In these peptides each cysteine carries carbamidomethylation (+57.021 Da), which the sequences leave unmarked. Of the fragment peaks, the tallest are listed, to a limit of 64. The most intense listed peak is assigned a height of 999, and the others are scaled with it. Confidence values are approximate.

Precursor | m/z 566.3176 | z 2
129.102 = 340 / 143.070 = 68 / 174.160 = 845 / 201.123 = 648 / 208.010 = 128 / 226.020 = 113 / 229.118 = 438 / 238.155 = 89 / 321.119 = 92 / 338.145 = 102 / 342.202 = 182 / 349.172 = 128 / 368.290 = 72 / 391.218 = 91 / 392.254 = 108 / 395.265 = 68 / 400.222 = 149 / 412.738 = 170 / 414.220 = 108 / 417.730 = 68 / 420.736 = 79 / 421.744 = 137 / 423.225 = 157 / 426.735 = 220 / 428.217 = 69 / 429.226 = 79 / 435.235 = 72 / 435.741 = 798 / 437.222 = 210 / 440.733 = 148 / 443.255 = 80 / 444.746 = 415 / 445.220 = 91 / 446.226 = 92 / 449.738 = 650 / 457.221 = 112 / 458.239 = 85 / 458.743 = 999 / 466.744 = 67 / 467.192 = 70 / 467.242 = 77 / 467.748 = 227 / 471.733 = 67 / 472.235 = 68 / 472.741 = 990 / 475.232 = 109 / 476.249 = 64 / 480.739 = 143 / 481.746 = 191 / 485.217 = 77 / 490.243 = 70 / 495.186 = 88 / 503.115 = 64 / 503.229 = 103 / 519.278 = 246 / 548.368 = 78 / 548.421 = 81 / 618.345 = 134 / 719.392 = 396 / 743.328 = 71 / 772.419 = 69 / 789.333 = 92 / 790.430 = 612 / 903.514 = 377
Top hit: DLLATVGLSDK
Probability correct: 0.99
Alternative assignments: -
Modified residues: none | Calculated mass: 1130.6183 Da | Mass error: +2.1 ppm | Intensity explained: 28% | Bonds covered: 6 of 10 | Measured neutral mass: 1130.621 Da | Order not fixed by the main ion series: D1-L2, G7-L8, S9-K11
Marked peaks:
201.123 → a2
790.430 → y8
229.118 → b2
719.392 → y7
903.514 → y9
129.102 → y1-H2O
519.278 → y5
342.202 → b3
618.345 → y6
349.172 → y3
443.255 → y9-H2O++
772.419 → y8-H2O

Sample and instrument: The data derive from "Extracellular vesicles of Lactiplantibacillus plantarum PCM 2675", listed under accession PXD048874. Experimental condition: organism: Lactiplantibacillus plantarum; strain: PCM 2675; material: extracellular vesicles; medium: MRS agar. Peptides were generated by digestion with trypsin. Tandem mass spectra were obtained on Q Exactive HF.